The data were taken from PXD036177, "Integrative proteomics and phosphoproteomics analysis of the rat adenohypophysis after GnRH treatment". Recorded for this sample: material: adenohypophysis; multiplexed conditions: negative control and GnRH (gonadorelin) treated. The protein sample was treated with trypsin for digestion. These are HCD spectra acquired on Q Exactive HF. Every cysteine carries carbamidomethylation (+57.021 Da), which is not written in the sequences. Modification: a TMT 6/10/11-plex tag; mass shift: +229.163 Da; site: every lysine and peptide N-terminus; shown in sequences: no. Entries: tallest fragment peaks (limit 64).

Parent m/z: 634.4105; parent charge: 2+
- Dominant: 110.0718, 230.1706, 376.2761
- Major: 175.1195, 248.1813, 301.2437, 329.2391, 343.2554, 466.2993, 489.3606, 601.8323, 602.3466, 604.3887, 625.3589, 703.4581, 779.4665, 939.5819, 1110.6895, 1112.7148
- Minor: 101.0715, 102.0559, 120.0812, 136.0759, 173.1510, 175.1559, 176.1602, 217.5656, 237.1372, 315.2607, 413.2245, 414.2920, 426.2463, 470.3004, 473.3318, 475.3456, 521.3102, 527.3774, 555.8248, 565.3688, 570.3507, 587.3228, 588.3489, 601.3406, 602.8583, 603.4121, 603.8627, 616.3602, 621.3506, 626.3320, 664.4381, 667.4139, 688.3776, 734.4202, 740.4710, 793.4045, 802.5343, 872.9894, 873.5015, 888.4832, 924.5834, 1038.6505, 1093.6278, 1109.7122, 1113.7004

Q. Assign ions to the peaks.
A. 110.0718: immonium H | 230.1706: cleaved tag | 301.2437: a1 | 329.2391: b1 | 376.2761: y1 | 466.2993: b2 | 470.3004: y6²⁺ | 489.3606: y2 | 565.3688: b3 | 604.3887: y3 | 664.4381: b4 | 703.4581: y4 | 779.4665: b5 | 802.5343: y5 | 939.5819: y6

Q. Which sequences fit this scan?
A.
1. VHVVDLK (very high)

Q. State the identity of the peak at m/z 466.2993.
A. The ion at m/z 466.2993 is b2, corresponding to the first 2 residues (VH), charge 1+.

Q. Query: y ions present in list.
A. y1, y2, y3, y4, y5 and y6.

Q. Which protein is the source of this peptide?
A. Ubiquitin carboxyl-terminal hydrolase 47 (Usp47, A0A8I6A571), residues 738 to 744 (shared; other genes: 1).